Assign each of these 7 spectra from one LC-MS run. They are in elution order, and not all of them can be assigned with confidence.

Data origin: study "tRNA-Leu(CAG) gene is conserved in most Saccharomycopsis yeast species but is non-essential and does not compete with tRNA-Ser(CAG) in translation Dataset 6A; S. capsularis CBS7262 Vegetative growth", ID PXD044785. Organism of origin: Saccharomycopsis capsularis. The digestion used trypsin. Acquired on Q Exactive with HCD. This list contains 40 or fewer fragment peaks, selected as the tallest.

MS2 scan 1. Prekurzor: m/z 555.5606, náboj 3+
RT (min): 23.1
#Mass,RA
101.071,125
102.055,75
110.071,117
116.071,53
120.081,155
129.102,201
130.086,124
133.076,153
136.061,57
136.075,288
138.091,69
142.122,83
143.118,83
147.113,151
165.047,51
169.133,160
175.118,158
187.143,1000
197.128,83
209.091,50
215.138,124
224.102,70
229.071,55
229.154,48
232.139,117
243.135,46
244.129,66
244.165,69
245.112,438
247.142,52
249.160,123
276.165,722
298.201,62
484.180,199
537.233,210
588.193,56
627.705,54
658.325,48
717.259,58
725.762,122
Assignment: TIPVGYSSNDDSDTR with a calcium ion in place of two protons (+37.947 Da) (unlocalised)
ID confidence: low
Annotated peaks: imm Y at 136.075; y1 at 175.118; a2 at 187.143; b2-H2O at 197.128; b2 at 215.138; y2 at 276.165; y13+++ at 484.180; y11++ at 627.705; y13-NH3++ at 717.259; y13++ at 725.762

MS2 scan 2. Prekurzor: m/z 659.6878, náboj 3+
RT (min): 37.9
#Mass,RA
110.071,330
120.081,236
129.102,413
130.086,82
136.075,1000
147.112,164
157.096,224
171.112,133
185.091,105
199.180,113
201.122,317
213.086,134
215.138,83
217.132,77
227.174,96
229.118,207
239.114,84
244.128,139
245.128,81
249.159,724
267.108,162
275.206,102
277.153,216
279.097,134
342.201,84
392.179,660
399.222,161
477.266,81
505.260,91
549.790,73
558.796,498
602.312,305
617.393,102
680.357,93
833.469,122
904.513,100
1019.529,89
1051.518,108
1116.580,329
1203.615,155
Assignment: unknown

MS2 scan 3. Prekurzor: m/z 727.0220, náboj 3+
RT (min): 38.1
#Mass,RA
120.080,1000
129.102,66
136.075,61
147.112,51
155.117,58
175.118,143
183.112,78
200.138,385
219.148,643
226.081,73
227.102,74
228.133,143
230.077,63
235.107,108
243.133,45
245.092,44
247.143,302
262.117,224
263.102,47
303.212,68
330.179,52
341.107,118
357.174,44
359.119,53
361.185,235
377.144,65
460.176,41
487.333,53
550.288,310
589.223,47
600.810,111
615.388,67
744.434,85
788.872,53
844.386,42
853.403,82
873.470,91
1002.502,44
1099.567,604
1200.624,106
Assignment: IFNIDNDFTPEEEAAIK[Carbamidomethyl]R
ID confidence: very low
Other possibilities: IFNIDNDFTPEEE[Carbamidomethyl]AAIKR (very low)
Annotated peaks under the best match: imm F at 120.080; y1 at 175.118; int NI-CO at 200.138; int PE at 227.102; int NI at 228.133; int DN at 230.077; int DF-CO at 235.107; int FN at 262.117; int DF at 263.102; int NDF at 377.144; y9++ at 550.288; y10++ at 600.810; y5 at 615.388; y6 at 744.434; y13++ at 788.872; y7 at 873.470; y8 at 1002.502; y9 at 1099.567; y10 at 1200.624

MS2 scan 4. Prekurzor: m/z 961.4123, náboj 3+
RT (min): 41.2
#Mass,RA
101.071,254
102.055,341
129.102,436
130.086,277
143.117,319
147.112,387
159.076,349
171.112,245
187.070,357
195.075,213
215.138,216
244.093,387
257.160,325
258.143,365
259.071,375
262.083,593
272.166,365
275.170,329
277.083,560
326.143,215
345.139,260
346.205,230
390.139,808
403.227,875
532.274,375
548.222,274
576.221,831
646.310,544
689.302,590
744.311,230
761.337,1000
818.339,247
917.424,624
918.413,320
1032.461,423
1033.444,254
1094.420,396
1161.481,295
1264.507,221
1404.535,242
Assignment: unknown

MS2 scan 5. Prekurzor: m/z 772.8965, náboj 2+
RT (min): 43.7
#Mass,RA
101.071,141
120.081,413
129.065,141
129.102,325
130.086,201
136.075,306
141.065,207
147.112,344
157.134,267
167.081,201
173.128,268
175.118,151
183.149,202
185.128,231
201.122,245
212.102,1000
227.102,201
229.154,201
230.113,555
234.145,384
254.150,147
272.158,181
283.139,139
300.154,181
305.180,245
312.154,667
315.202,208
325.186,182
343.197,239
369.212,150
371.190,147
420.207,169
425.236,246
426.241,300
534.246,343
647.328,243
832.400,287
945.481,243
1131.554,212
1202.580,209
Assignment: ASALADALNAINN[Deamidated]ASK
ID confidence: high
Annotated peaks: y1-H2O at 129.102; y1-NH3 at 130.086; b2-H2O at 141.065; y1 at 147.112; int AL-CO at 157.134; int AL at 185.128; b3-H2O at 212.102; b3 at 230.113; y2 at 234.145; int SAL-H2O at 254.150; int SAL at 272.158; int LAD at 300.154; y3 at 305.180; a4 at 315.202; b4-H2O at 325.186; b4 at 343.197; int ALAD at 371.190; y4 at 420.207; y5 at 534.246; y6 at 647.328; y8 at 832.400; y9 at 945.481; y11 at 1131.554; y12 at 1202.580

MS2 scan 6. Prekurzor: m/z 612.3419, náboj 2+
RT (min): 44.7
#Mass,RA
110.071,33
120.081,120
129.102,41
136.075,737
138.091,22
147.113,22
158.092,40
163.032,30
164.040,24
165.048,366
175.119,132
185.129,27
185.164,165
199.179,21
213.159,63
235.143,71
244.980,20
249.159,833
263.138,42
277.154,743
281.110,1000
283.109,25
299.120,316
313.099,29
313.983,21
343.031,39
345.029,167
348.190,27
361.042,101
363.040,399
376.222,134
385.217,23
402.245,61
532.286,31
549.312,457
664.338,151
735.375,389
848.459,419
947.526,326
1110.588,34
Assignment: no peptide assigned

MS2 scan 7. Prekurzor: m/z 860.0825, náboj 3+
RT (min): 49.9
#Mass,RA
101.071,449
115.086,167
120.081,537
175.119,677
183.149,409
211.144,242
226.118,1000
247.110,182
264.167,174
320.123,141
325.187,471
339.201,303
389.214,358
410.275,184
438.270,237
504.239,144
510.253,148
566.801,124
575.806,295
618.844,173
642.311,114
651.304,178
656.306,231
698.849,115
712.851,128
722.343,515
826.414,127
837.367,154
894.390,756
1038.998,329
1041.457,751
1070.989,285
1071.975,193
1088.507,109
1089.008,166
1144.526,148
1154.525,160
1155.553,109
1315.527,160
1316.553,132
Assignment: LPQVPRPN[Deamidated]M[Oxidation]TIC[Carbamidomethyl]IFGDAFDVDR
ID confidence: moderate
Annotated peaks: imm Q at 101.071; imm F at 120.081; y1 at 175.119; a2 at 183.149; b2 at 211.144; int PQ at 226.118; int FGD at 320.123; int PQV at 325.187; b3 at 339.201; y3 at 389.214; a4 at 410.275; b4 at 438.270; y4 at 504.239; y5 at 651.304; b12++ at 712.851; y6 at 722.343; y7 at 837.367; y8 at 894.390; y9 at 1041.457; y18++ at 1070.989